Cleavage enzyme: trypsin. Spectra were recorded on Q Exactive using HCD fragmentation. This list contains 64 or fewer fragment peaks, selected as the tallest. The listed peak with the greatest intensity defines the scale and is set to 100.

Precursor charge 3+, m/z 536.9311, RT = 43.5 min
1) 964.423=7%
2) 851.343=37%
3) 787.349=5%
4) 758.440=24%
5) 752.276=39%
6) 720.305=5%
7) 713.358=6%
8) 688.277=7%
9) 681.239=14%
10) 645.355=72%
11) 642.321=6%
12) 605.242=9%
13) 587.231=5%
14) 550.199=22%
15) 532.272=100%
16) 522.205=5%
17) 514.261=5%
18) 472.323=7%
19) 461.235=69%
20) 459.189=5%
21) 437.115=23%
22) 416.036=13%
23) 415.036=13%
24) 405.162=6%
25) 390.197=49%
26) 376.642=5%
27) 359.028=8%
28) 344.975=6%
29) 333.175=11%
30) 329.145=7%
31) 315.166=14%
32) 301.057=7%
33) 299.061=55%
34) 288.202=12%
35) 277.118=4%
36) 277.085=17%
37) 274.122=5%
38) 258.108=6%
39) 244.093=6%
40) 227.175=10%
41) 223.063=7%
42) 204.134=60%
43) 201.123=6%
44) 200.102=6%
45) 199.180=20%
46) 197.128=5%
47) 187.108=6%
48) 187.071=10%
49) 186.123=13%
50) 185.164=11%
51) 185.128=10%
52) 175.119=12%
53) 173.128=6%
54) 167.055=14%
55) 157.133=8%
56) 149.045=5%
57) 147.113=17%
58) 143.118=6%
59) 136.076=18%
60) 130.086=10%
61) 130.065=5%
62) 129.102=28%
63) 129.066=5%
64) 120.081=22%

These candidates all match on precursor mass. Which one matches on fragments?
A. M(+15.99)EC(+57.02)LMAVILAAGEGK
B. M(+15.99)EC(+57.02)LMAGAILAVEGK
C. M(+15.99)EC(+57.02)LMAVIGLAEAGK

Answer: A
Counting the matched b and y ions gives 15 for A, 8 for B and 11 for C.

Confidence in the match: secure, 99%
Peak labels: 147.113 [y1], 204.134 [y2], 333.175 [y3], 390.197 [y4], 461.235 [y5], 532.272 [y6], 645.355 [y7], 758.440 [y8], 277.085 [b2], 437.115 [b3], 550.199 [b4], 681.239 [b5], 752.276 [b6], 851.343 [b7], 964.423 [b8], 129.102 [y1-H2O], 130.086 [y1-NH3], 186.123 [y2-H2O], 187.108 [y2-NH3], 315.166 [y3-H2O], 514.261 [y6-H2O], 688.277 [b6-CH4SO], 787.349 [b7-CH4SO], 522.205 [a4], 129.066 [AG internal], 157.133 [LA-CO internal], 185.128 [LA internal], 187.071 [GE internal], 199.180 [IL-CO internal], 200.102 [AAG internal], 227.175 [IL internal], 244.093 [GEG internal], 258.108 [AGE internal], 274.122 [C(+57.02)L internal], 329.145 [AAGE internal], 405.162 [C(+57.02)LM internal]